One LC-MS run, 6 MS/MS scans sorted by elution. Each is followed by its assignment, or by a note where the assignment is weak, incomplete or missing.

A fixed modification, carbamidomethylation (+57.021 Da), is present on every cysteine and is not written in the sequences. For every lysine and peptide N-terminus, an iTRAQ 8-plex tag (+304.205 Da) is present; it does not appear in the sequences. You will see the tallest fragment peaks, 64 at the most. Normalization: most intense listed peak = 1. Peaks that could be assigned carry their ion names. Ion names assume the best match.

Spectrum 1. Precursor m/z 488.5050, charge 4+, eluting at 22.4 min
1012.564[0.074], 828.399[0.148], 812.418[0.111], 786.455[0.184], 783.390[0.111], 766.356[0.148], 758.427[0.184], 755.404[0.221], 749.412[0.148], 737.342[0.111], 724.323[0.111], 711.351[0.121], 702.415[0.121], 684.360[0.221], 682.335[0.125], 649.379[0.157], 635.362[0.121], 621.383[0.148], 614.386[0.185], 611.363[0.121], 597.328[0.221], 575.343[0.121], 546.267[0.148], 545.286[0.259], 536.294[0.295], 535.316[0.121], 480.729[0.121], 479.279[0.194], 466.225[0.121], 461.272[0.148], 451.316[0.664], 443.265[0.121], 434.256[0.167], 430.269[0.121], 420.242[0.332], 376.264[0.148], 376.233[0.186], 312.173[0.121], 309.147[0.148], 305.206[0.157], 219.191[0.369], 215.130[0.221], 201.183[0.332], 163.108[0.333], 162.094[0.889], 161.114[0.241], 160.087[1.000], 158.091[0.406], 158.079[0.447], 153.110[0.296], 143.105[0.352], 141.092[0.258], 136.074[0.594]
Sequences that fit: no confident match
Neutral mass: 1949.991 Da

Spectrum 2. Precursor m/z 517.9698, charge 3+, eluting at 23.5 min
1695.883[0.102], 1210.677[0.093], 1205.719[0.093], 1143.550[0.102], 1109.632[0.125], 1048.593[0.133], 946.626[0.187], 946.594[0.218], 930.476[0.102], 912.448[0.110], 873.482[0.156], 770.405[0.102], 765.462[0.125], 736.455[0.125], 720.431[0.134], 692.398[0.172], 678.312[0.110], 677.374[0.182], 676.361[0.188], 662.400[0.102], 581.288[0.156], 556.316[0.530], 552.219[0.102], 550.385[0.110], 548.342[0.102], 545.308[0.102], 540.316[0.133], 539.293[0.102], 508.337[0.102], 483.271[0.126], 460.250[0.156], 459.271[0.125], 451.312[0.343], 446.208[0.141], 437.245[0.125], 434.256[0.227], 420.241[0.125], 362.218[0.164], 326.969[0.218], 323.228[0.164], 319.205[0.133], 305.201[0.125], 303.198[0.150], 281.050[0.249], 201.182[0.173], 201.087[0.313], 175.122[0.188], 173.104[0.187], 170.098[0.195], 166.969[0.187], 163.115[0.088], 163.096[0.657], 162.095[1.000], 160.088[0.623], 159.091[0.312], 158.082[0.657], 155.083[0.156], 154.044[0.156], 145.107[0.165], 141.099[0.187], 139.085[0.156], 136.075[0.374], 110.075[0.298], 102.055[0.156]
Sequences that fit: none found
Neutral mass: 1550.888 Da

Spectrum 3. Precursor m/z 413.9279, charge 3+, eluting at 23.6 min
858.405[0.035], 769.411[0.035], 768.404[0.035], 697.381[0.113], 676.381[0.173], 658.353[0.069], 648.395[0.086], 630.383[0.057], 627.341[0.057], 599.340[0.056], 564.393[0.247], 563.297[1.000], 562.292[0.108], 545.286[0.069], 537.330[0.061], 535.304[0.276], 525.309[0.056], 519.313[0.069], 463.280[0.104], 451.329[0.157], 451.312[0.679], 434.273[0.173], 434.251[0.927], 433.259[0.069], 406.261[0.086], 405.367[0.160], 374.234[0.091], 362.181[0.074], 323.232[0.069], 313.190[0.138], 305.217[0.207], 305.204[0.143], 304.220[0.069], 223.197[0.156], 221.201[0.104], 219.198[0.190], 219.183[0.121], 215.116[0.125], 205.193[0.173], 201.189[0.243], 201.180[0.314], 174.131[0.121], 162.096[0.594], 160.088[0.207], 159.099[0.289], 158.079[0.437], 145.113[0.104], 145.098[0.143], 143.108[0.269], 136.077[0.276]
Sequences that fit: no peptide assigned
Neutral mass: 1238.762 Da

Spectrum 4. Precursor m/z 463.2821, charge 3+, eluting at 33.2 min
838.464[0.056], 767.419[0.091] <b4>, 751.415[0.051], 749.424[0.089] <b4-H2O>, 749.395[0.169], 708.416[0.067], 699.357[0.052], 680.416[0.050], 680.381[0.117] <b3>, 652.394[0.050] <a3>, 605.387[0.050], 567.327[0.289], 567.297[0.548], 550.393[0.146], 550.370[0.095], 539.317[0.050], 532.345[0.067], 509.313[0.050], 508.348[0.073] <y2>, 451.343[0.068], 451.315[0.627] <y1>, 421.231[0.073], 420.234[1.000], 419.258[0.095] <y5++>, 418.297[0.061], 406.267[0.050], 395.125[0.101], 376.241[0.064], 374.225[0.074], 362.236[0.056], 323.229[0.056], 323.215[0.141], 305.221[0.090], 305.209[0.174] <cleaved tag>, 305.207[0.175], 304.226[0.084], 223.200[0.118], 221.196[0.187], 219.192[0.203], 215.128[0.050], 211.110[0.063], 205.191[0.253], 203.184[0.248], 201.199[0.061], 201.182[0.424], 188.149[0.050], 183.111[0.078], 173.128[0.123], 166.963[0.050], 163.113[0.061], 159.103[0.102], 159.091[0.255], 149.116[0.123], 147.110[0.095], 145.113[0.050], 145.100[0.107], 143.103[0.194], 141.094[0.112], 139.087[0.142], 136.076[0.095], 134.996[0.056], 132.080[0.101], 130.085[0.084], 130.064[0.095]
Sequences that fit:
1. VFESIGK [60%]
2. IEYGAVK [10%]
Neutral mass: 1386.824 Da

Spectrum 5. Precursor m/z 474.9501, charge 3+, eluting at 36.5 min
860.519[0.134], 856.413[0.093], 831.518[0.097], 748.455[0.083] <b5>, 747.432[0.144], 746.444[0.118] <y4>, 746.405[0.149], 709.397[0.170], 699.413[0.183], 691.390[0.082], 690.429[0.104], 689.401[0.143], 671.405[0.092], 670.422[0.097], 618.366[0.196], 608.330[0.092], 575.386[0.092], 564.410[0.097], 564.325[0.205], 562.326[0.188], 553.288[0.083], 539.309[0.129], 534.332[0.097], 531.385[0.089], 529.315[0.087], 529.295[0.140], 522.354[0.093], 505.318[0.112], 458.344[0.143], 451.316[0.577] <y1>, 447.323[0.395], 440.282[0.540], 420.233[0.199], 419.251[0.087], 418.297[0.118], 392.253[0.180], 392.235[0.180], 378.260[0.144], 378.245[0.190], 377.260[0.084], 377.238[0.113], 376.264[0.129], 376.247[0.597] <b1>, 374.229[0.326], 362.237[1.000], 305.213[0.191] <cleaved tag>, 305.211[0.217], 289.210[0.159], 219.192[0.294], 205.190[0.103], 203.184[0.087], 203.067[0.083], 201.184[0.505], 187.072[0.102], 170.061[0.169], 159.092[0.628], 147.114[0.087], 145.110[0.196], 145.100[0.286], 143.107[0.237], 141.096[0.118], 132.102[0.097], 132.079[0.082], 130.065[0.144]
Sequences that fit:
1. ALTSAHSK [25%]
Neutral mass: 1421.828 Da

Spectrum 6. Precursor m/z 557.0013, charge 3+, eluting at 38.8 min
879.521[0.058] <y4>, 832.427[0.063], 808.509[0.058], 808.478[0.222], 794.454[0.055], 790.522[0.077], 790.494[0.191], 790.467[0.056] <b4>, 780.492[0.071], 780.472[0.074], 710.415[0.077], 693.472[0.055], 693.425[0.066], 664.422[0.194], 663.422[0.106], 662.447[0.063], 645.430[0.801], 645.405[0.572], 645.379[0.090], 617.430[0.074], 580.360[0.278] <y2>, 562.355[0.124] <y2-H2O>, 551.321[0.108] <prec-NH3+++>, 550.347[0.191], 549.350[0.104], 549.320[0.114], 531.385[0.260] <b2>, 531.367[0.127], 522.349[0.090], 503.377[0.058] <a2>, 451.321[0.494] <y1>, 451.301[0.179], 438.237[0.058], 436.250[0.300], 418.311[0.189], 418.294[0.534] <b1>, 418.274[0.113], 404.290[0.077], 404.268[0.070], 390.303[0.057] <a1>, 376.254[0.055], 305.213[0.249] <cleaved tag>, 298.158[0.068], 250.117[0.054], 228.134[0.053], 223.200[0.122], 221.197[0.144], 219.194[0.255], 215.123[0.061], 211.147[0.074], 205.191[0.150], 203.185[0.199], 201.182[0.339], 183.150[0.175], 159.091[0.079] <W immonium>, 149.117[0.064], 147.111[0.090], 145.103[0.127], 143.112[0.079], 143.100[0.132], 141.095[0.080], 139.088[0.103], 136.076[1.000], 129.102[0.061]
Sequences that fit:
1. IIMQWLEK [75%]
Neutral mass: 1667.982 Da

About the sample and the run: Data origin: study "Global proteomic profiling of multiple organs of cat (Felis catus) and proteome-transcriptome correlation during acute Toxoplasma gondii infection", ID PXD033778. Taxonomy: Felis catus. Experimental condition: time: 7 days post-infection. Proteins were proteolysed with trypsin. Data acquired on TripleTOF 5600.